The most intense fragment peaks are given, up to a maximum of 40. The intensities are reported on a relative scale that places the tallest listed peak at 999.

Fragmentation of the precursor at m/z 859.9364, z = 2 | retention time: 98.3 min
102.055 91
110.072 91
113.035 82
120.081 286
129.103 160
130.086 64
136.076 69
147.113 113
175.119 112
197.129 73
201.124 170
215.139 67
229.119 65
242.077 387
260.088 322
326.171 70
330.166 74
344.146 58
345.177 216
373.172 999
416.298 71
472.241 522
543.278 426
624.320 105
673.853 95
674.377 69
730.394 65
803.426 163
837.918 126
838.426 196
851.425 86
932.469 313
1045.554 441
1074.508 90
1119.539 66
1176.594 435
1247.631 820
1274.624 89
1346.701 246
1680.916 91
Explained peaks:
102.055  imm E
129.103  y1-H2O
130.086  y1-NH3
147.113  y1
242.077  b2-H2O
260.088  b2
345.177  a3
373.172  b3
416.298  y3
472.241  b4
543.278  b5
624.320  y10(2+)
673.853  y11(2+)
674.377  y5
730.394  y12(2+)
803.426  y6
851.425  precursor-NH3(2+)
932.469  y7
1045.554  y8
1176.594  y9
1247.631  y10
1346.701  y11
Candidate: (carb)-SELVAMLEEEELRK
Confidence in the match: almost certain
Bond coverage: 10 of 13; Protein: ADP-ribosylation factor-like protein 1 (ARL1, P40616); Location: 105-118; Species: Homo sapiens; Observed mass: 1717.858 Da; Order not fixed by the main ion series: S1-E2, L12-R13

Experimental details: In terms of species, the sample is from Homo sapiens. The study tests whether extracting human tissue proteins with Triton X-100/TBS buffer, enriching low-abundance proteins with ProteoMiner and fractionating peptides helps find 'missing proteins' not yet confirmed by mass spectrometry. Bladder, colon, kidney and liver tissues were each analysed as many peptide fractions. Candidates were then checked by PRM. Conditions of this sample: material: bladder tissue; method: LC-MS/MS, Q Exactive HF. For digestion, trypsin was used. These are HCD spectra.